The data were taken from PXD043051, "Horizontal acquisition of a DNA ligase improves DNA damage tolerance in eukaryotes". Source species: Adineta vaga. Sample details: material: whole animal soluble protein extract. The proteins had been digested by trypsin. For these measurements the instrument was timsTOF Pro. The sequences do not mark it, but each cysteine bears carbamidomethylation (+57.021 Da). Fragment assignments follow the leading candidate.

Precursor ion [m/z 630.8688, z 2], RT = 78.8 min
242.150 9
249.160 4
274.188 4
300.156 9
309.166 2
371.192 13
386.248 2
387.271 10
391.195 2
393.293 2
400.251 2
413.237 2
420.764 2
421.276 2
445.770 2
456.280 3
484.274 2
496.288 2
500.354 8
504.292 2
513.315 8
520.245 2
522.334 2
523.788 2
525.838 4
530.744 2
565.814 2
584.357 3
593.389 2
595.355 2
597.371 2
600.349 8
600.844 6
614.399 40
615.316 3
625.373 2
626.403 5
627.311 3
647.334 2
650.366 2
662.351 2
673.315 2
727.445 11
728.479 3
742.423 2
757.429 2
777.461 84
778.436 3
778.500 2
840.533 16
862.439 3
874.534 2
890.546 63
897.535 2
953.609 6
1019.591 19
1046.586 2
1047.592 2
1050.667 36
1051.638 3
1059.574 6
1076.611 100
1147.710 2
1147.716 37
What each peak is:
242.150 → b3
274.188 → y2
300.156 → internal LGE
371.192 → b4
387.271 → y3
391.195 → internal LYN
413.237 → internal LGEL
456.280 → a5
484.274 → b5
500.354 → y4
595.355 → y10++
597.371 → y5-NH3
614.399 → y5
647.334 → b6
777.461 → y6
890.546 → y7
1019.591 → y8
1059.574 → y9-NH3
1076.611 → y9
ID: ALGELYNLLVR [0.99]
Mods: none; Elemental formula: C58H97N15O16; Mass error: -0.6 ppm; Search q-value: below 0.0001; Observed mass: 1259.723 Da